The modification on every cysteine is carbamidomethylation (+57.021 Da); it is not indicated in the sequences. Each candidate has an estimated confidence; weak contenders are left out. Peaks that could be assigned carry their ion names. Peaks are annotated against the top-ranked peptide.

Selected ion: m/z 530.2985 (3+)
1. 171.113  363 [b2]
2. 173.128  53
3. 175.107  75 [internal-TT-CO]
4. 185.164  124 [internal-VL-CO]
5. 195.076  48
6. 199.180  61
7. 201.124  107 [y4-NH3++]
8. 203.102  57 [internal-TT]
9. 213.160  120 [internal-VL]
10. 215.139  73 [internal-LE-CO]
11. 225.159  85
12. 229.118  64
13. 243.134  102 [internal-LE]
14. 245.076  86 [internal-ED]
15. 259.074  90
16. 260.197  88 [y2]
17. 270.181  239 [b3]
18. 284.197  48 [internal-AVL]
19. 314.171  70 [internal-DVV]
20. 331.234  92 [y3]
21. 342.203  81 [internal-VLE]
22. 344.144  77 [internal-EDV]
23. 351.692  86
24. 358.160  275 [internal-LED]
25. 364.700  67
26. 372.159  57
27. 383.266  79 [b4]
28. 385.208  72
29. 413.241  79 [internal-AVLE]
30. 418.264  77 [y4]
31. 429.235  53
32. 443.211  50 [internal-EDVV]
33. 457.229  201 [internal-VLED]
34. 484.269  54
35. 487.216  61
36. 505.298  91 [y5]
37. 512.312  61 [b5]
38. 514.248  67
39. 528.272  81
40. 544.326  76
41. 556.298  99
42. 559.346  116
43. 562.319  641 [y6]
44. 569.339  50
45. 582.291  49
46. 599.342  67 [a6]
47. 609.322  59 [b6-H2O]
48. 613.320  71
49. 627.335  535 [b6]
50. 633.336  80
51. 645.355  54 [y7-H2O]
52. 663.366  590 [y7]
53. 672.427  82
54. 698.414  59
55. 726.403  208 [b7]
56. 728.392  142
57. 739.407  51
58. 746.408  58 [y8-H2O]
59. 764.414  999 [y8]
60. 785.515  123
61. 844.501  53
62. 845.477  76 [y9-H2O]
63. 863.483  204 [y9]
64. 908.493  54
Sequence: VAVLEDVVTTGSSALK (prob. 0.99)
Formula: C69H121N17O25 | Monoisotopic mass: 1587.8720 Da | Mass error: +1.1 ppm | Intensity explained: 75% | Cleavages seen: 13 of 15 | Organism: Aquifex aeolicus | Neutral mass: 1587.874 Da

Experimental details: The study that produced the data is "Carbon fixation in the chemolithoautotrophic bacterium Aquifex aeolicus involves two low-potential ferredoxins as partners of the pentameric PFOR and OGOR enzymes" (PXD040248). This one is from Aquifex aeolicus. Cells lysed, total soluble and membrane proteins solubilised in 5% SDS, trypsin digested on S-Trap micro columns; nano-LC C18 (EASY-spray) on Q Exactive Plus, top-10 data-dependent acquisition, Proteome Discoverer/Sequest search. The sample: strain: VF5; material: cells; medium: SME mineral medium with thiosulfate under H2/CO2; time: late exponential phase; extract: total protein extract (5% SDS), S-Trap digestion. Cleavage enzyme: trypsin. Which fragmentation method? HCD.